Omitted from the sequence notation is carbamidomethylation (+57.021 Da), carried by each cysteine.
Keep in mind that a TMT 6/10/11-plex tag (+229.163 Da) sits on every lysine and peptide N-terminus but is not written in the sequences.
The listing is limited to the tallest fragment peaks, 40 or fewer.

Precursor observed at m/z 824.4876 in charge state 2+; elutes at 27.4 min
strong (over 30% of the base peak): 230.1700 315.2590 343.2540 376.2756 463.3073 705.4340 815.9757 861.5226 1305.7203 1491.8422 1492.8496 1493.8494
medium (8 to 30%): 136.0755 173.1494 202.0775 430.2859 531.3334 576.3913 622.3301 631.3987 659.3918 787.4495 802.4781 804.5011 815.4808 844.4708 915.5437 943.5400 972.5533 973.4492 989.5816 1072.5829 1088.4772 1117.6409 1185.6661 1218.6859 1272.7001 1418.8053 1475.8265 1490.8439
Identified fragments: y1+ = 376.28 | y2+ = 463.31 | y3+ = 576.39 | y4+ = 705.43 | y5+ = 804.50 | y6+ = 861.52 | y7+ = 989.58 | y8+ = 1117.64 | y9+ = 1218.69 | y10+ = 1305.72 | b1+ = 343.25 | b2+ = 430.29 | b3+ = 531.33 | b4+ = 659.39 | b5+ = 787.45 | b6+ = 844.47 | b7+ = 943.54 | b8+ = 1072.58 | b9+ = 1185.67 | b10+ = 1272.70 | y7-NH3+ = 972.55 | a1+ = 315.26 | a4+ = 631.40 | a7+ = 915.54 | precursor-H2O++ = 815.48 | precursor-NH3++ = 815.98 | whole tag = 230.17
Rank 1: ISTQQGVELSK [99%]
Error: -0.1 ppm; Source protein: Lipoprotein (EU348_09595, A0A411DMA8); Measured neutral mass: 1646.961 Da

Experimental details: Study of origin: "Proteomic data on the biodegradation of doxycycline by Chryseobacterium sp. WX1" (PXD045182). Sample from Chryseobacterium sp. P567. Conditions of this sample: strain: WX1; material: cells; time: 24 h; medium: doxycycline degradation medium. Digestion of the proteins employed trypsin. These are HCD spectra acquired on Orbitrap Exploris 480.